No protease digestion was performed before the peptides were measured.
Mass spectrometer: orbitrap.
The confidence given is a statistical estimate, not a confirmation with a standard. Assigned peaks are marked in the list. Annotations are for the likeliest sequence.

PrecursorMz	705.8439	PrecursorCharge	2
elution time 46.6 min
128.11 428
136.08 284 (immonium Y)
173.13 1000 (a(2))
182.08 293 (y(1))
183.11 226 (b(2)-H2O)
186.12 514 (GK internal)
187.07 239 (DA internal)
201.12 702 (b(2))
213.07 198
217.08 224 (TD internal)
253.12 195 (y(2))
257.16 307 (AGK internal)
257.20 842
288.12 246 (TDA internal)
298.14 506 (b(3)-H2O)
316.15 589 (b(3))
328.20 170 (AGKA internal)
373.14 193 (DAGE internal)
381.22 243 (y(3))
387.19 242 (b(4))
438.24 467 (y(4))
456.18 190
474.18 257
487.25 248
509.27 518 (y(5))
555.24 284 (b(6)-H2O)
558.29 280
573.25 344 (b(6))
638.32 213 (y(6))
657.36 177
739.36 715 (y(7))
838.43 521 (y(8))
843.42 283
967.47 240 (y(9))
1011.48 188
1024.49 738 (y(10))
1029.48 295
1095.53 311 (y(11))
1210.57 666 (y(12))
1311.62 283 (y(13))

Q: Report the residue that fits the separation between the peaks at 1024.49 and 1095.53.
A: The gap is 71.04, which matches alanine (A), residue mass 71.04.

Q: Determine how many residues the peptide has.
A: Peptide length = 14 residues.

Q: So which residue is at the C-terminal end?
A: Tyrosine [Y].

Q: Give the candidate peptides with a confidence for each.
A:
* VTDAGEVTEAGKAY (confident)

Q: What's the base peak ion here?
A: At m/z 173.13 the ion is a(2), which denotes the first 2 residues (VT), charge 1+, minus CO.

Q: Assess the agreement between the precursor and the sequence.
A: Computed m/z 705.8410, giving +4.1 ppm error.

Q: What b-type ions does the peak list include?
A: b2, b3, b4 and b6.